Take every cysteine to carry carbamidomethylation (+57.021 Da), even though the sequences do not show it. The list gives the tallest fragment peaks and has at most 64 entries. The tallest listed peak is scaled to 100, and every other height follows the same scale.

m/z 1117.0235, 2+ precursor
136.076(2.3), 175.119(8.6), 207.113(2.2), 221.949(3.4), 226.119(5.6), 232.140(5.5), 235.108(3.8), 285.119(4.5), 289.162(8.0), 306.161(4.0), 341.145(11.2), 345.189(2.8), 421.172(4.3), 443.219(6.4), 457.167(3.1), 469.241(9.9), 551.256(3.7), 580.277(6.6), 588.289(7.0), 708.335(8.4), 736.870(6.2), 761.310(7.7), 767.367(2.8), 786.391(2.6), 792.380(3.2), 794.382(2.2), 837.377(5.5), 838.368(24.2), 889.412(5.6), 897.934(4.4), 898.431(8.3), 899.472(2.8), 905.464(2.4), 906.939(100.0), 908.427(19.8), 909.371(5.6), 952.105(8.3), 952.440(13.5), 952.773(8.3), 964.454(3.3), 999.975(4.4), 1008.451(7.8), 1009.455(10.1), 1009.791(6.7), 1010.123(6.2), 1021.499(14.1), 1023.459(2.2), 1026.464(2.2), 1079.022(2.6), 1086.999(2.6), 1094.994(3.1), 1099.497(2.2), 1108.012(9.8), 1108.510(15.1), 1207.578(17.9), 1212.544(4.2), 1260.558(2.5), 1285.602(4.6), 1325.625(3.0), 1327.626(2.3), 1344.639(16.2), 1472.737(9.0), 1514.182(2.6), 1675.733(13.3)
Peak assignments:
- 175.119: y1 +R
- 306.161: y2 +M
- 443.219: y3 +H
- 580.277: y4 +H
- 708.335: y5 +Q
- 837.377: y6 +E
- 1021.499: y8 +LA
- 1207.578: y9 +W
- 1344.639: y10 +H
- 1472.737: y11 +K
- 736.870: y11²⁺
- 794.382: y12²⁺ +D
- 906.939: y14²⁺ +PQ
- 999.975: y16²⁺ +AD
- 235.108: b2 +YA
- 421.172: b4 +AD
- 761.310: b7 +PQD
- 889.412: b8 +K
- 1026.464: b9 +H
- 1212.544: b10 +W
- 1325.625: b11 +L
- 964.454: b16²⁺
- 897.934: y14-H2O²⁺
- 898.431: y14-NH3²⁺
- 1008.451: b9-H2O
- 207.113: a2
- 1108.012: prec-H2O²⁺
- 1108.510: prec-NH3²⁺
- 226.119: int(PQ)
- 341.145: int(DPQ)
- 469.241: int(PQDK)
- 792.380: int(PQDKHW)
- 136.076: immonium Y
Leading candidate: YAADPQDKHWLAEQHHMR
Conf.: firm
Modifications: none
Molecular formula: C98H141N31O28S
Calculated mass: 2232.0283 Da
Share of listed intensity explained: 63%
From protein: Deoxynucleotidyltransferase terminal-interacting protein 1 (DNTTIP1, Q9H147)
Neutral mass: 2232.032 Da

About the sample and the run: Species sampled: Homo sapiens. Conditions of this sample: material: bladder tissue; method: LC-MS/MS, Q Exactive HF. Proteolytic enzyme: trypsin. Frag. method: HCD.